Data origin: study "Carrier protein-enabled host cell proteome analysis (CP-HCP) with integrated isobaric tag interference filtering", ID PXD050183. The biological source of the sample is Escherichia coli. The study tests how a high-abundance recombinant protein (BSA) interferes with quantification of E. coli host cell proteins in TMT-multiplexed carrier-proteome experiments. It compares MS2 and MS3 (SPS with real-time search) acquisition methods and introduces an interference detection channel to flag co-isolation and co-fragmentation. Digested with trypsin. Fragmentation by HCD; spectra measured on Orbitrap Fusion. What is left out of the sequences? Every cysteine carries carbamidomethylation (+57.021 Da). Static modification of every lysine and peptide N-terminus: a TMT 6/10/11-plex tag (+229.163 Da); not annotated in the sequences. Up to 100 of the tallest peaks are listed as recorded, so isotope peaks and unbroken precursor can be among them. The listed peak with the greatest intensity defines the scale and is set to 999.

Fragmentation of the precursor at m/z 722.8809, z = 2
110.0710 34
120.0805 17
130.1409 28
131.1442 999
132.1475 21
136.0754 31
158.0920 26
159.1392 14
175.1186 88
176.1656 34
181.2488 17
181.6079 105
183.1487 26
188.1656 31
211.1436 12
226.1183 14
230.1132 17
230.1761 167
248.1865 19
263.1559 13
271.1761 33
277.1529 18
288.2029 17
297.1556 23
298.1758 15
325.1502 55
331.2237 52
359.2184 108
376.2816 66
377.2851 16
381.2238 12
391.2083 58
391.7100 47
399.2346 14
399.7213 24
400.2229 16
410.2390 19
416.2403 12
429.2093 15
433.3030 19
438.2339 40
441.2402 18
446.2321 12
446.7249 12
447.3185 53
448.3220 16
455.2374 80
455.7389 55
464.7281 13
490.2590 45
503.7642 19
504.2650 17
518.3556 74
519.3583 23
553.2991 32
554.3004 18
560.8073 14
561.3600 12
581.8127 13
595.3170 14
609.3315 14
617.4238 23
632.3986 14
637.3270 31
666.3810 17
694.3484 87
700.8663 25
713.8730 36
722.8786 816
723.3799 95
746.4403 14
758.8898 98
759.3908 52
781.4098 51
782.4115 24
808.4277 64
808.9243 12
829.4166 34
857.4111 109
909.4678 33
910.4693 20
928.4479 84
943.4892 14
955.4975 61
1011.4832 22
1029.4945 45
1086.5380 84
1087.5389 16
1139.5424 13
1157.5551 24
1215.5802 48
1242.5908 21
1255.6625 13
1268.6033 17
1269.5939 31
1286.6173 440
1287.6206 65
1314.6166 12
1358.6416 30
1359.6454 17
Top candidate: EMFGYATQLR 0.99
Formula: C62[13C]4H102N15[15N]O18S
Precursor mass error: +6.2 ppm
Backbone bonds with an ion: 9 of 9
Protein match: Elongation factor G (fusA, P0A6N0)
Neutral mass: 1443.747 Da
Cleavage: one end was not made by the enzyme
Annotation: 120.0805 [imm F], 130.1409 [reporter ion], 131.1442 [reporter ion], 132.1475 [reporter ion+i], 136.0754 [imm Y], 158.0920 [y1-NH3], 175.1186 [y1], 271.1761 [y2-NH3], 288.2029 [y2], 331.2237 [a1], 359.2184 [b1], 399.2346 [y3-NH3], 490.2590 [b2], 609.3315 [a3], 637.3270 [b3], 694.3484 [b4], 713.8730 [precursor-H2O²⁺], 722.8786 [precursor²⁺], 723.3799 [precursor²⁺+i], 808.4277 [y7], 829.4166 [a5], 857.4111 [b5], 928.4479 [b6], 955.4975 [y8], 1011.4832 [b7-H2O], 1029.4945 [b7], 1086.5380 [y9], 1087.5389 [y9+i], 1139.5424 [b8-H2O], 1157.5551 [b8]